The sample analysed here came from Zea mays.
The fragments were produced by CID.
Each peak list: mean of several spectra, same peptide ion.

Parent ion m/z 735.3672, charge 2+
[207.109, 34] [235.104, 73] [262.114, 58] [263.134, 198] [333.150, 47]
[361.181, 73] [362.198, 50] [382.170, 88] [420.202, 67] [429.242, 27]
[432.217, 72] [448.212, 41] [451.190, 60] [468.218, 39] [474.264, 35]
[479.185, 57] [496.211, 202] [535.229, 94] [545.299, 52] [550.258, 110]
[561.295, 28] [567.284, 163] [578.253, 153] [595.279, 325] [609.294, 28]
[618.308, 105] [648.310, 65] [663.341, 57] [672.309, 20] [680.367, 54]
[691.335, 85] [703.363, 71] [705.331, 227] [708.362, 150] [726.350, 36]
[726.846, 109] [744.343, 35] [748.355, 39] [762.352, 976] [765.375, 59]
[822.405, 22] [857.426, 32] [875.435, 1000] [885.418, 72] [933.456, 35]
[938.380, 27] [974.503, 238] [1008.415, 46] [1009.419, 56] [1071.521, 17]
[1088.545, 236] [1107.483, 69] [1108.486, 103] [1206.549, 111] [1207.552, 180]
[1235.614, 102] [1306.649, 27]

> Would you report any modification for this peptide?
Negative.

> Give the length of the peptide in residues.
Length: 14 residues.

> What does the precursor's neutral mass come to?
1468.720 Da. Working: subtract the proton mass 1.00728 from the m/z, then multiply by 2.

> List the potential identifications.
YAFNVLGGLDSEGK
Certainty: 99%

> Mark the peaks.
y9	875.435
y8	762.352
b5	595.279
y10	974.503
y11	1088.545
y7	705.331
b4	496.211
a5	567.284
b5-NH3	578.253
b6	708.362
precursor-NH3 2+	726.846
y12 2+	618.308
y12	1235.614
y5	535.229
b3	382.170
b6-NH3	691.335
b2	235.104
internal FNV	361.181
internal AFNV	432.217
y4	420.202
y6	648.310
b7	765.375
internal FN	262.114
b4-NH3	479.185
a6	680.367
internal AFN	333.150
b7-NH3	748.355
a4	468.218
precursor-H2O 2+	726.350
internal FNVL	474.264
y8-H2O	744.343
a2	207.109
y9-H2O	857.426
y13	1306.649
b8	822.405
y11-NH3	1071.521

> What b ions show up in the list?
b2, b3, b4, b5, b6, b7 and b8.

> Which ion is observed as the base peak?
The ion y9 gives the peak at m/z 875.435; it corresponds to the last 9 residues (LGGLDSEGK), charge 1+.